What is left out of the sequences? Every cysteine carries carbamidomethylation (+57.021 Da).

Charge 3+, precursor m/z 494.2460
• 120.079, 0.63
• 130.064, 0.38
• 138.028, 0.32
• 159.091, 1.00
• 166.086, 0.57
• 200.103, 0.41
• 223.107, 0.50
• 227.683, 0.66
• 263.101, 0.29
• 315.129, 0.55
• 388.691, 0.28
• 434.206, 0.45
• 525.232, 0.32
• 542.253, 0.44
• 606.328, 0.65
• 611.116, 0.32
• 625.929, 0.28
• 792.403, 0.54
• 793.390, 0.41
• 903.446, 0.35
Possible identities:
#1 AQDFVQWLMNTK, 0.90
Mods: none; Elemental formula: C67H101N17O19S; Explained intensity: 47%; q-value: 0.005; Taxon: Homo sapiens; Residues the ladder does not order: A1-Q2, F4-Q6, L8-K12
Ions assigned:
606.328  y5
792.403  y6
200.103  b2
315.129  b3
903.446  y7-17
263.101  internal DF
120.079  Imm-F
159.091  Imm-W

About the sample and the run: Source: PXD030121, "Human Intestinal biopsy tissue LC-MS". The sample under study is from Homo sapiens. Sample details: material: colon biopsy tissue; clinical group: severe ulcerative colitis; treatment: none (no infliximab history). Digestion: trypsin. Recorded with HCD fragmentation (instrument: Orbitrap Exploris 480).